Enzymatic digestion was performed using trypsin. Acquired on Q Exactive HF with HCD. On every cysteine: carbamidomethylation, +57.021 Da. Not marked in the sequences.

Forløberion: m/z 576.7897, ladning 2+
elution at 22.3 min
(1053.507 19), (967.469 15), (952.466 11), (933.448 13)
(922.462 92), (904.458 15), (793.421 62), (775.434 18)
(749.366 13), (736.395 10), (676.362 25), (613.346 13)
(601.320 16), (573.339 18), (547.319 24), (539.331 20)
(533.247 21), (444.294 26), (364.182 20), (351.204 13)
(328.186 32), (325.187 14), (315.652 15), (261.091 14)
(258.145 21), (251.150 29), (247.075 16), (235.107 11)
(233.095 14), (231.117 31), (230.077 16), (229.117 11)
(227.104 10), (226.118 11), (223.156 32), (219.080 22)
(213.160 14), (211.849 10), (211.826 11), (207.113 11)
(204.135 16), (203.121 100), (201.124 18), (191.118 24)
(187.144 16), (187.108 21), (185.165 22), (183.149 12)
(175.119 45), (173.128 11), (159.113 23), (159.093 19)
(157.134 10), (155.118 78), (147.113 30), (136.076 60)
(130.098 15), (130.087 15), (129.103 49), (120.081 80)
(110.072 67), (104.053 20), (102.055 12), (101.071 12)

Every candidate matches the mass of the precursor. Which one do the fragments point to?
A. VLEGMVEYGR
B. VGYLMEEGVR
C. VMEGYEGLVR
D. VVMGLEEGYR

C

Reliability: firm
Peaks accounted for:
102.055  imm. E
104.053  imm. M
136.076  imm. Y
175.119  y1
203.121  a2
231.117  b2
444.294  y4
573.339  y5
736.395  y6
793.421  y7
904.458  y8-H2O
922.462  y8
1053.507  y9